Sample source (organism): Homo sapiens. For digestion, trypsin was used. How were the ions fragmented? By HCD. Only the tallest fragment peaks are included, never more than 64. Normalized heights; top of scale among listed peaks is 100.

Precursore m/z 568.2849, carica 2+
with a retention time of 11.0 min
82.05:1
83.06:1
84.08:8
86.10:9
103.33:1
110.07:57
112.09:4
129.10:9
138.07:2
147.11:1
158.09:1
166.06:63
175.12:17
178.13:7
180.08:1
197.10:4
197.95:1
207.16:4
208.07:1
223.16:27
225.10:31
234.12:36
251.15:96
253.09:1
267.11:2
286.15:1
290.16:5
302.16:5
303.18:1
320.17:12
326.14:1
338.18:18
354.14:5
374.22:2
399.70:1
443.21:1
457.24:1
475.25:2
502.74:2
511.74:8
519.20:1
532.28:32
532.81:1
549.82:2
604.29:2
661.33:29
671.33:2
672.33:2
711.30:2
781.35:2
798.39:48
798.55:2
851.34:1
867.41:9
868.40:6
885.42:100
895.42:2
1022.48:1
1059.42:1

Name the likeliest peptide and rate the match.
IHSHEGTAQR
P(correct): 99%
Alternative assignments: n/a

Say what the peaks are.
86.10 -> L/I immonium, 110.07 -> H immonium, 112.09 -> R-NH3 immonium, 158.09 -> y1-NH3, 175.12 -> y1, 197.10 -> HS-CO internal, 223.16 -> a2, 225.10 -> HS internal, 251.15 -> b2, 267.11 -> HE internal, 286.15 -> y2-NH3, 303.18 -> y2, 320.17 -> b3-H2O, 338.18 -> b3, 374.22 -> y3, 399.70 -> y7^2, 457.24 -> b4-H2O, 502.74 -> y9-H2O^2, 511.74 -> y9^2, 532.28 -> y5, 604.29 -> b5, 661.33 -> y6, 798.39 -> y7, 867.41 -> y8-H2O, 868.40 -> y8-NH3, 885.42 -> y8, 1022.48 -> y9

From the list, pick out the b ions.
b2, b3 and b5.

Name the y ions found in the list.
y1, y2, y3, y5, y6, y7, y8 and y9.

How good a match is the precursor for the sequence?
Using the theoretical m/z of 568.2838, one obtains an error of +2.0 ppm.